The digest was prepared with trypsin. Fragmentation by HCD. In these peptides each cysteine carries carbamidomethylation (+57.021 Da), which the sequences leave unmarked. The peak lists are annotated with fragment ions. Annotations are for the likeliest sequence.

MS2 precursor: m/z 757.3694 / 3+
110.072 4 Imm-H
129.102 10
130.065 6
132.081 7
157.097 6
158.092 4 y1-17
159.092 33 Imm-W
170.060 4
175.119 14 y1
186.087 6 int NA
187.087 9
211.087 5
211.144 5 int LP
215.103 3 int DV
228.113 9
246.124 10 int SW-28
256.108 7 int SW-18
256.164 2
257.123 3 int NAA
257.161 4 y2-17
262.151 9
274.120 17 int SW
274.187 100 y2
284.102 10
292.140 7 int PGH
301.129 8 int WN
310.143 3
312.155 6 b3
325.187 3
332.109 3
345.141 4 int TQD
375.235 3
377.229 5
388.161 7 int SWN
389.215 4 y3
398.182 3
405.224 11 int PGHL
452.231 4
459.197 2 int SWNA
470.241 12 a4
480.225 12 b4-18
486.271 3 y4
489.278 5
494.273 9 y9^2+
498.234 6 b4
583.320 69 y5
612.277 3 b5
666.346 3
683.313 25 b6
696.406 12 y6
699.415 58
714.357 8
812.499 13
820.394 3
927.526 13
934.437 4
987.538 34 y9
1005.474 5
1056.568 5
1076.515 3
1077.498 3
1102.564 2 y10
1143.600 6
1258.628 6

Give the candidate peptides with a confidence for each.
1. [-17.0265]-QLSWNAANATQDPGHLPPDVR (99%)

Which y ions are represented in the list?
y1, y2, y3, y4, y5, y6, y9 and y10.

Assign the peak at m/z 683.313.
m/z 683.313 is labelled b6, which refers to the first 6 residues (QLSWNA), charge 1+.